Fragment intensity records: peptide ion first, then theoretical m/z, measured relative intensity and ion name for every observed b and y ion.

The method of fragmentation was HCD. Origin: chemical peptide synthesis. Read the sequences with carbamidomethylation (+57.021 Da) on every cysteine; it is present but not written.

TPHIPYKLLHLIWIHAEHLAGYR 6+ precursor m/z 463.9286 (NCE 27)
199.11 167 b2
290.17 105 y5^2
336.17 403 b3
338.18 140 y2
358.70 139 y6^2
395.20 999 y3
449.25 168 b4
458.74 243 y8^2
466.24 922 y4
489.26 358 y12^3
527.26 643 y9^2
572.64 150 y14^3
579.32 140 y5
610.34 142 y15^3
648.03 210 y16^3
676.85 443 y11^2
733.39 270 y12^2
745.08 148 y18^3

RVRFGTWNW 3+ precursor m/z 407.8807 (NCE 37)
205.10 698 y1
206.64 400 b3^2
256.18 210 b2
280.18 127 b4^2
308.69 202 b5^2
359.21 501 b6^2
452.25 364 b7^2
509.27 999 b8^2
616.37 111 b5
717.42 182 b6

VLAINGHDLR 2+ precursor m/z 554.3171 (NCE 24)
175.12 228 y1
213.16 285 b2
284.20 356 b3
288.20 379 y2
397.28 67 b4
412.72 209 y7^2
448.24 999 y8^2
504.78 243 y9^2
597.31 106 y5
711.35 534 y6
820.43 288 b8
824.44 249 y7
895.47 557 y8
1008.56 66 y9

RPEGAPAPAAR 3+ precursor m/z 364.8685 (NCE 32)
175.12 298 y1
207.63 309 y4^2
246.16 82 y2
254.16 61 b2
256.13 37 b5^2
304.66 29 b6^2
317.19 270 y3
383.20 66 b3
414.25 942 y4
424.22 19 b9^2
440.23 288 b4
485.28 133 y5
511.26 999 b5
582.34 92 y6
608.32 19 b6
679.35 74 b7

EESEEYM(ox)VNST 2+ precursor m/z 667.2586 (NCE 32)
120.07 648 y1
207.10 880 y2
259.09 999 b2
321.14 140 y3
346.12 773 b3
475.17 266 b4
604.21 125 b5
767.27 343 b6
914.31 318 b7